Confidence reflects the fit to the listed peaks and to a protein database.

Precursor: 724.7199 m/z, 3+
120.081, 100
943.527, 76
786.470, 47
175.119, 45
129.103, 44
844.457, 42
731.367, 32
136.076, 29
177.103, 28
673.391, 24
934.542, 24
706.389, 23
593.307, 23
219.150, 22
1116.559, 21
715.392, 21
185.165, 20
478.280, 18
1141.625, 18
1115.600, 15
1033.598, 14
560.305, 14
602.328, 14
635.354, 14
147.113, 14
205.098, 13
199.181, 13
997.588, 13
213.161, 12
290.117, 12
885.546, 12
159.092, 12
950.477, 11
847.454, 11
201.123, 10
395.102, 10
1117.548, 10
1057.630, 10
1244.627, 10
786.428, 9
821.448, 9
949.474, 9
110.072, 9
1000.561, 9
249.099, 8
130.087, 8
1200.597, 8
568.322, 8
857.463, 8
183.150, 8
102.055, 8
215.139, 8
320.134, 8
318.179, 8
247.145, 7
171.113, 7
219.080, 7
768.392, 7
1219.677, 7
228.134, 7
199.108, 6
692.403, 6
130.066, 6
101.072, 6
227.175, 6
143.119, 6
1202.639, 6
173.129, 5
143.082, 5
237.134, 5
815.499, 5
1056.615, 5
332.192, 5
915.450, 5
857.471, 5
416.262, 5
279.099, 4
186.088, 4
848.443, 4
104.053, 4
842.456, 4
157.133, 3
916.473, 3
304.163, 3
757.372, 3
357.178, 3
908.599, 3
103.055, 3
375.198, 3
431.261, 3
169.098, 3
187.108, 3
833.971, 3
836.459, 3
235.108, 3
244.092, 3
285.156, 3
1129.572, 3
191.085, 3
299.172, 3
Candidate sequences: {"HVLAFFAASDGIVLENLAER": "confident"}
Modifications: none; Formula: C99H154N26O29; Theoretical neutral mass: 2171.1375 Da; Intensity explained: 34%; Backbone bonds with an ion: 13 of 19; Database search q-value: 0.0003; Order not shown by the fragments: H1-V2, L3-F5, S9-G11, N16-L17
Labelled peaks: 175.119 is y1; 304.163 is y2; 375.198 is y3; 602.328 is y5; 731.367 is y6; 844.457 is y7; 943.527 is y8; 1056.615 is y9; 237.134 is b2; 568.322 is b5; 715.392 is b6; 786.428 is b7; 857.463 is b8; 1116.559 is b11; 357.178 is y6-18^2; 299.172 is int(NLA); 102.055 is immonium E; 110.072 is immonium H; 120.081 is immonium F

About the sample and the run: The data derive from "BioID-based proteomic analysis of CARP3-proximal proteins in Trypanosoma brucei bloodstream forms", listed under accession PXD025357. Sample species: Trypanosoma brucei. Recorded for this sample: material: cells; time: bloodstream form. Protease used: trypsin. The mass spectrometer was Q Exactive. Multiply charged fragments may be listed at their singly charged m/z, since the data were charge-deconvoluted.